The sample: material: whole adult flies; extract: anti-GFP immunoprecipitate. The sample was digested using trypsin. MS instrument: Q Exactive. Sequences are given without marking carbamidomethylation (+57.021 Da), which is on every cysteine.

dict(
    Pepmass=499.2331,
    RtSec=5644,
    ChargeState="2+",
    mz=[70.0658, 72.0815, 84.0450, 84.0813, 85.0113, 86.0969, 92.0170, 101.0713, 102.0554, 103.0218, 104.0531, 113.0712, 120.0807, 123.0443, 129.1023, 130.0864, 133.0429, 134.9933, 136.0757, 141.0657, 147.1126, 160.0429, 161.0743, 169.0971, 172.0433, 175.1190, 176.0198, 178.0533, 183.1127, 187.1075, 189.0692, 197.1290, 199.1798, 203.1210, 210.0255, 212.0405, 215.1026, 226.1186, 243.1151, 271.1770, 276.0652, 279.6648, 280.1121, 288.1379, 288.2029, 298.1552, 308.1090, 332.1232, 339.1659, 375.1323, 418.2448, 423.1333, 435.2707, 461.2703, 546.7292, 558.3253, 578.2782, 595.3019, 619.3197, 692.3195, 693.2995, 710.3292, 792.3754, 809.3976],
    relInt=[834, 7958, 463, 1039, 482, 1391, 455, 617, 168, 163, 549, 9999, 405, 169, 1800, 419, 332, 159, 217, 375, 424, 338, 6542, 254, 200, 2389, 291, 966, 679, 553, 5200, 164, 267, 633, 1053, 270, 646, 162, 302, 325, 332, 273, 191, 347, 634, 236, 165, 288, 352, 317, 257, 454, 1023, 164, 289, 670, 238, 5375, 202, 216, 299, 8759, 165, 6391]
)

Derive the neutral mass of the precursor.
996.452 Da. Working: subtract the proton mass 1.00728 from the m/z, then multiply by 2.

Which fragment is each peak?
175.1190 → y1
288.2029 → y2
435.2707 → y3
595.3019 → y4
298.1552 → y4^2
710.3292 → y5
809.3976 → y6
189.0692 → b2
288.1379 → b3
271.1770 → y2-17
418.2448 → y3-17
578.2782 → y4-17
692.3195 → y5-18
693.2995 → y5-17
792.3754 → y6-17
161.0743 → a2
187.1075 → int VD-28
215.1026 → int VD
276.0652 → int DC
280.1121 → int CF-28
308.1090 → int CF
375.1323 → int VDC
423.1333 → int DCF
72.0815 → V immonium
86.0969 → L/I immonium
104.0531 → M immonium
120.0807 → F immonium
133.0429 → C(cam) immonium

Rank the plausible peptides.
GMVDCFIR
Match confidence: 99%
Alternative assignments: none

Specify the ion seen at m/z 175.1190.
m/z 175.1190 is assigned as y1, that is, the last residue (R), charge 1+.

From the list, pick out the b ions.
b2 and b3.

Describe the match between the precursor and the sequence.
theoretical_mz=499.2333; error=-0.5 ppm.